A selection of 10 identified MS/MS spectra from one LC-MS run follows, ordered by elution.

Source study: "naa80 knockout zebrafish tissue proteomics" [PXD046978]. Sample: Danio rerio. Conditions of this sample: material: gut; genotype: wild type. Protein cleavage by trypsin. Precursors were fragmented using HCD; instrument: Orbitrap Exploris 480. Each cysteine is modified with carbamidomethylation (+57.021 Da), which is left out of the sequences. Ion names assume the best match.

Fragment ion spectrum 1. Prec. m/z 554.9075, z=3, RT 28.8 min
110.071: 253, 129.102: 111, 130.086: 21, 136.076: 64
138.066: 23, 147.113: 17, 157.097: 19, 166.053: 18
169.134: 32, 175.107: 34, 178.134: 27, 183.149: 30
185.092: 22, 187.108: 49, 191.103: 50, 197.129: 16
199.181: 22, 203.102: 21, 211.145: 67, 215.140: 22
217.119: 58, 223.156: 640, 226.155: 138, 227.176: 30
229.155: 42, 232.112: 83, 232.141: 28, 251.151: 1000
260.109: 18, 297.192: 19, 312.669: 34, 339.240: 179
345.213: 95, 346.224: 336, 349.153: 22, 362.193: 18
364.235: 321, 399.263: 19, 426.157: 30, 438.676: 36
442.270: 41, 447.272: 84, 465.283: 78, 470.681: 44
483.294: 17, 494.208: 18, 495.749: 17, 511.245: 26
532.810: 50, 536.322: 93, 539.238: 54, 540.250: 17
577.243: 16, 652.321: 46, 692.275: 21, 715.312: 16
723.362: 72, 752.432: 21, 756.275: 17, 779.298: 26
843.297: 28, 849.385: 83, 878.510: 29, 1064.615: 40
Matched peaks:
110.071,H immonium
723.362,b7
539.238,b5
652.321,b6
470.681,y8 2+
426.157,b4
843.297,y7
232.141,y2
511.245,a5
779.298,y7-CH4SO
494.208,y4
756.275,y6
577.243,y5-CH4SO
Sequence: AGCHIIAPSDM(ox)M(ox)DGR
Match confidence: high

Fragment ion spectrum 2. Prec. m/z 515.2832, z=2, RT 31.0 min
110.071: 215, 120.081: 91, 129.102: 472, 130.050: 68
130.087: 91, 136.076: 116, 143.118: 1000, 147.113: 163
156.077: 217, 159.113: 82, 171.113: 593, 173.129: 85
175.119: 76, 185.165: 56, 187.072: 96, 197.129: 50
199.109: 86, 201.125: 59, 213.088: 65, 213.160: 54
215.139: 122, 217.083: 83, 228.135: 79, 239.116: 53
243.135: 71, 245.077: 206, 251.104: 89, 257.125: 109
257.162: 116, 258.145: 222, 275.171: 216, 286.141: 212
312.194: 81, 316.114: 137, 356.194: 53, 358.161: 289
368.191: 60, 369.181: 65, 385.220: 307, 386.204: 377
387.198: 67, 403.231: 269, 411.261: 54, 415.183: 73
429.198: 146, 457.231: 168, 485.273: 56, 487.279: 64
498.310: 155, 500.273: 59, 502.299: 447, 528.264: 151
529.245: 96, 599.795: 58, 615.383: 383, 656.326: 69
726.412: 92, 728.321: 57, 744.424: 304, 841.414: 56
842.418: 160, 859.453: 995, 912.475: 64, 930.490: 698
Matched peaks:
143.118,a2
859.453,y7
930.490,y8
171.113,b2
129.102,y1-H2O
502.299,y4
615.383,y5
386.204,y3-NH3
385.220,y3-H2O
744.424,y6
358.161,int(DEL)
403.231,y3
258.145,a3
275.171,y2
286.141,b3
245.077,int(DE)
457.231,y8-NH3 2+
147.113,y1
842.418,y7-NH3
528.264,b5
429.198,int(ADEL)
316.114,int(ADE)
215.139,int(EL-CO)
257.162,y2-H2O
257.125,int(QQ)
187.072,int(AD)
726.412,y6-H2O
130.087,y1-NH3
217.083,int(DE-CO)
228.135,int(VQ)
415.183,b4
243.135,int(EL)
912.475,y8-H2O
500.273,a5
485.273,y4-NH3
185.165,int(LV-CO)
213.160,int(LV)
356.194,int(VQQ)
Sequence: VADELVQQK
Match confidence: very high

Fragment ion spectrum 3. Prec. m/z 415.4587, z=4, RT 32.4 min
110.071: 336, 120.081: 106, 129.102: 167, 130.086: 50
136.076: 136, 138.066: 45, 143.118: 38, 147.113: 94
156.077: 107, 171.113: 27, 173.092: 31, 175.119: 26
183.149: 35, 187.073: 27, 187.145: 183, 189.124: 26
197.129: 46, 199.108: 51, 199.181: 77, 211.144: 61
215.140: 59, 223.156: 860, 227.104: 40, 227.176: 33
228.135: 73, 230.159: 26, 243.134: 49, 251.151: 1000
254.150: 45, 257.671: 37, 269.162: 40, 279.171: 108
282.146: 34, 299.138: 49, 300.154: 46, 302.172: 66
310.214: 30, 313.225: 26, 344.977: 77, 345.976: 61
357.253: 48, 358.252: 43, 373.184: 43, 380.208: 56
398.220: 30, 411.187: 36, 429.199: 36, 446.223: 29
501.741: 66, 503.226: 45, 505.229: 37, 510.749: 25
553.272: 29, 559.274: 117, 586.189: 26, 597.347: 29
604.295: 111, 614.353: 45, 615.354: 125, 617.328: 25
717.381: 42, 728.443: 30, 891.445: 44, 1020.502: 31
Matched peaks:
129.102,y1-H2O
559.274,y9 2+
147.113,y1
501.741,y8-H2O 2+
130.086,y1-NH3
300.154,b3
891.445,y7
373.184,y9 3+
257.671,y4-H2O 2+
411.187,b4-H2O
429.199,b4
282.146,b3-H2O
1020.502,y8
446.223,y7 2+
187.073,b2
510.749,y8 2+
Sequence: EGLELPEDEDEKKK
Match confidence: high

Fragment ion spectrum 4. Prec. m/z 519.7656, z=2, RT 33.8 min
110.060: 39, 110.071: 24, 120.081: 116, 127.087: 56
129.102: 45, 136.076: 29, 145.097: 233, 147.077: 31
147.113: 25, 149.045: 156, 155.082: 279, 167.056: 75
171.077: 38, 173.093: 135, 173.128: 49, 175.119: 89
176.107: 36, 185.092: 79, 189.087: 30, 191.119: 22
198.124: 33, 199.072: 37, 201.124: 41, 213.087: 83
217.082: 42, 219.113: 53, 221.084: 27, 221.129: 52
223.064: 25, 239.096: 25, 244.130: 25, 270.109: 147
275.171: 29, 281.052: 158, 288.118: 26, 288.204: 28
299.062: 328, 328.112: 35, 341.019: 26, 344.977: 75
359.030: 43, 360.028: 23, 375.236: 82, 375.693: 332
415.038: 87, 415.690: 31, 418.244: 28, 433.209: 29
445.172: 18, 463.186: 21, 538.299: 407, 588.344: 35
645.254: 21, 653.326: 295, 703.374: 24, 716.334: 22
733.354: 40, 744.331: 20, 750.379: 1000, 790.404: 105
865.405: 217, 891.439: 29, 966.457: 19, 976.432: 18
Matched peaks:
120.081,F immonium
790.404,y8
175.119,y1
221.129,a2
588.344,y6
891.439,y9
418.244,y4
703.374,y7
Sequence: FTSDAVVSGR
Match confidence: high

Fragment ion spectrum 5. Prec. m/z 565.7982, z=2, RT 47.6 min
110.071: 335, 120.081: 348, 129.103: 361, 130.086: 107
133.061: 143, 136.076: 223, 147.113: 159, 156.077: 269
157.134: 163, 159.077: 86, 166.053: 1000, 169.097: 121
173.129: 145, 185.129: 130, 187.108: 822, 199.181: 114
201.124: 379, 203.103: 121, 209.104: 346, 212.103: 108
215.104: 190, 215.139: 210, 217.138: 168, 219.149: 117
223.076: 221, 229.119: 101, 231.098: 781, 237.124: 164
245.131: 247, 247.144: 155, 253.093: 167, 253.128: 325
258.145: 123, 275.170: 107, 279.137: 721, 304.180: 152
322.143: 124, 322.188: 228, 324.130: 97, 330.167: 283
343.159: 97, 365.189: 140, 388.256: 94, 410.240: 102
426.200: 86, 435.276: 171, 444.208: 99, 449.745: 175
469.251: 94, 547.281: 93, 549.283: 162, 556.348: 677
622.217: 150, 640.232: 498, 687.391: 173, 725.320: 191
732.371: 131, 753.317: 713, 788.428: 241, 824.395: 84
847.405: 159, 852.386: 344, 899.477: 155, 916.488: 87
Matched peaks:
187.108,a2
556.348,y5
129.103,y1-H2O
788.428,y7
725.320,b7-H2O
215.104,b2
449.745,y8-H2O 2+
687.391,y6
147.113,y1
899.477,y8-NH3
258.145,y2-NH3
275.170,y2
130.086,y1-NH3
410.240,int(PAIQ)
444.208,b4
343.159,b3
388.256,y3
916.488,y8
426.200,b4-H2O
Sequence: DVQTMPAIQK
Match confidence: very high

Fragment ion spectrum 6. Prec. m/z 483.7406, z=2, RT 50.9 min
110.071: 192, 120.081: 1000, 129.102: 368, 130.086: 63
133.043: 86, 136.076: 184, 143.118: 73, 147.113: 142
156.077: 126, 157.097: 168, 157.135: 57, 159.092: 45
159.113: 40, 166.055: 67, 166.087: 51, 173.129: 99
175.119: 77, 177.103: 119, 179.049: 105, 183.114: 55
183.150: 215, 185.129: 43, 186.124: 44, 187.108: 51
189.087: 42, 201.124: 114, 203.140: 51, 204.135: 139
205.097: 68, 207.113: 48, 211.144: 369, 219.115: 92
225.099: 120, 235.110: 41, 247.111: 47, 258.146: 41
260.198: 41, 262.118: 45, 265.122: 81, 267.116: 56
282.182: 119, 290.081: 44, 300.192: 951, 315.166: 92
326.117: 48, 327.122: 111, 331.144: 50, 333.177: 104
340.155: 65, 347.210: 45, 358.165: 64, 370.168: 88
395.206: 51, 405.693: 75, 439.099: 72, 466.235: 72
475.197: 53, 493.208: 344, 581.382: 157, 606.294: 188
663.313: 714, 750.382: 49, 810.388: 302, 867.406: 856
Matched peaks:
120.081,F immonium
867.406,y8
663.313,y6
129.102,a2
493.208,y4
810.388,y7
606.294,y5
157.097,b2
147.113,y1
204.135,y2
177.103,int(GF-CO)
333.177,y3
315.166,y3-H2O
133.043,C(cam) immonium
405.693,y7 2+
205.097,int(GF)
130.086,y1-NH3
475.197,y4-H2O
187.108,y2-NH3
331.144,int(GLC)
247.111,y4 2+
262.118,int(GFG)
186.124,y2-H2O
290.081,int(CE)
Sequence: VGFGLCEGK
Match confidence: very high

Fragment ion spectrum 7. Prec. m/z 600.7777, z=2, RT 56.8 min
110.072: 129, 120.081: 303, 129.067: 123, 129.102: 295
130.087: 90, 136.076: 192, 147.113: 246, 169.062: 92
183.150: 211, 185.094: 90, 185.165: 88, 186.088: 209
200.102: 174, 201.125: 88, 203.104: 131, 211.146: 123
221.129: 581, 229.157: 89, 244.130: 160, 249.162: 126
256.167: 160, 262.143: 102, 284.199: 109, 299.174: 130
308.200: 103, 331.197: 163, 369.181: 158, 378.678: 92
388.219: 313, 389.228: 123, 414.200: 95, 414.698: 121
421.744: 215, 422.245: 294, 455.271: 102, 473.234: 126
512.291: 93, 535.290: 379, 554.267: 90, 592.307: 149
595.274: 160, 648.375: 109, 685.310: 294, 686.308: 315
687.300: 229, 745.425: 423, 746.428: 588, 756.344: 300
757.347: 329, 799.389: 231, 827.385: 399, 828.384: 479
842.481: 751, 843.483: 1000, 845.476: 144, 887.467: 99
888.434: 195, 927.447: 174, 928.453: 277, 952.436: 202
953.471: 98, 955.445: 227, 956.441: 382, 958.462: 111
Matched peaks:
221.129,a2
120.081,F immonium
129.102,y1-H2O
147.113,y1
952.436,y8
888.434,y8-CH4SO
595.274,y5
130.087,y1-NH3
Sequence: TFDEIVM(ox)DSK
Match confidence: high
Likely interfering peptide: GQMRPDAAQPPIFGPSK (3+, m/z 599.64): b2 186.088, y3 331.197, y4 388.219, y5 535.290, y6 648.375, b6 685.310, y7 745.425, b7 756.344, b8 827.385, y8 842.481, b9 955.445

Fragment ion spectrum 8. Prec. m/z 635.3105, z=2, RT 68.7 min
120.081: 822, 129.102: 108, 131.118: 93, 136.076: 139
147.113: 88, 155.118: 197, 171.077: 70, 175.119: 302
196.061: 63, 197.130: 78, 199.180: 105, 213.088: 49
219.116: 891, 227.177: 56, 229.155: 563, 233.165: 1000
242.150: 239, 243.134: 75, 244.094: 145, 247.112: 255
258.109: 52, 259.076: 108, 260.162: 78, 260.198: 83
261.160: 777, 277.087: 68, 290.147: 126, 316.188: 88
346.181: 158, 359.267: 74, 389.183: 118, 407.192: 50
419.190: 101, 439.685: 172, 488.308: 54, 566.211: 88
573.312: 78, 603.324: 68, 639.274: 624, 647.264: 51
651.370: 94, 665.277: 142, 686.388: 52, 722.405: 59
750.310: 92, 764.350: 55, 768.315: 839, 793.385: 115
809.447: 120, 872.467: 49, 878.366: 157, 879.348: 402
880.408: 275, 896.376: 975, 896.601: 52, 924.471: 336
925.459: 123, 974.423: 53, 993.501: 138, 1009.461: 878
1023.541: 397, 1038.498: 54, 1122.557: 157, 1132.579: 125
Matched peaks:
233.165,a2
896.376,y7
1009.461,y8
768.315,y6
120.081,F immonium
261.160,b2
639.274,y5
879.348,y7-NH3
175.119,y1
242.150,int(IQ)
439.685,y7-H2O 2+
878.366,y7-H2O
136.076,Y immonium
290.147,y2
199.180,int(LI-CO)
419.190,y3
750.310,y6-H2O
227.177,int(LI)
258.109,int(QE)
Sequence: FLIQEGYEDR
Match confidence: very high
Likely interfering peptide: M(ox)VVDSAYEVIK (2+, m/z 635.33): y1 147.113, b2 247.112, y2 260.198, b3 346.181, y3 359.267, y4 488.308, y5 651.370, y6 722.405, y7 809.447, y8 924.471, y9 1023.541

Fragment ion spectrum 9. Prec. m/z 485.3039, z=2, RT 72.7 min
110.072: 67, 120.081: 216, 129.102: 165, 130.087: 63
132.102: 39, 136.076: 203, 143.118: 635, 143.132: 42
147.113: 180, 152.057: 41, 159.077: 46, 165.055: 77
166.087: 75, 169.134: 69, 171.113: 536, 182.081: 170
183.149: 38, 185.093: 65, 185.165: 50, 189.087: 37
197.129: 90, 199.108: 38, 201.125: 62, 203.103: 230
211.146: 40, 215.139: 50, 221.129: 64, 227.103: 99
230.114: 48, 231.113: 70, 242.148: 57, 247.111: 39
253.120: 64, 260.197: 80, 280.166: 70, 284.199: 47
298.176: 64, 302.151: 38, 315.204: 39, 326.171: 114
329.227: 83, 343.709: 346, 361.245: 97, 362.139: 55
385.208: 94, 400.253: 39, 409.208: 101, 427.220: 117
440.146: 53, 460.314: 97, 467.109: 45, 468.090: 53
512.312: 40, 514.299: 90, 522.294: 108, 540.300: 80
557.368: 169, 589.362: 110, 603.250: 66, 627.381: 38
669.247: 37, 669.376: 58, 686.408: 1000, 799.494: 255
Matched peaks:
686.408,y6
143.118,a2
171.113,b2
343.709,y6 2+
799.494,y7
147.113,y1
129.102,y1-H2O
427.220,int(PEVT)
326.171,int(PEV)
589.362,y5
227.103,int(PE)
460.314,y4
361.245,y3
197.129,int(TI-H2O)
260.197,y2
540.300,int(PEVTI)
130.087,y1-NH3
201.125,int(VT)
669.376,y6-NH3
215.139,int(TI)
284.199,b3
211.146,int(LP)
400.253,y7 2+
183.149,int(LP-CO)
199.108,int(PE-CO)
Sequence: AVLPEVTIK
Match confidence: very high

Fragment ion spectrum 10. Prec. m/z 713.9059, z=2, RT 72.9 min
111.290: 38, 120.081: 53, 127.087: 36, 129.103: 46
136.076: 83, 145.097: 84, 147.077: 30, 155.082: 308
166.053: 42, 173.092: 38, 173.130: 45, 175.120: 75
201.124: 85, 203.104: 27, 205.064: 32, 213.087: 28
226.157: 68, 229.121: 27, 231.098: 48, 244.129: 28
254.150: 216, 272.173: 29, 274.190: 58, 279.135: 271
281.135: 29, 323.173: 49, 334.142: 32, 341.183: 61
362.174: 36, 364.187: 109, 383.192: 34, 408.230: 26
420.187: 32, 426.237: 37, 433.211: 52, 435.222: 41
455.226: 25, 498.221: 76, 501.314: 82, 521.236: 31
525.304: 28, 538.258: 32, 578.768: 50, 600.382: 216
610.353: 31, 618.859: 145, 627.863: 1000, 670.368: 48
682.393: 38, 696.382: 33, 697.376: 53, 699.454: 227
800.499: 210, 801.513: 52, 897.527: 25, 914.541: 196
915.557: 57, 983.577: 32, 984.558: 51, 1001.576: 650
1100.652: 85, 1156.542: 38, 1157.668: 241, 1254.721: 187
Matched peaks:
627.863,y12 2+
1001.576,y9
155.082,b2-H2O
1157.668,y11
699.454,y6
254.150,int(PGV)
600.382,y5
800.499,y7
914.541,y8
1254.721,y12
618.859,y12-H2O 2+
1100.652,y10
201.124,int(TV)
145.097,a2
501.314,y4
175.120,y1
341.183,int(PGVS)
274.190,y2
984.558,y9-NH3
173.130,int(TV-CO)
173.092,b2
426.237,b5
983.577,y9-H2O
244.129,int(GVS)
408.230,b5-H2O
455.226,int(PGVSN)
897.527,y8-NH3
Sequence: TAPGVSNTVVNIVR
Match confidence: very high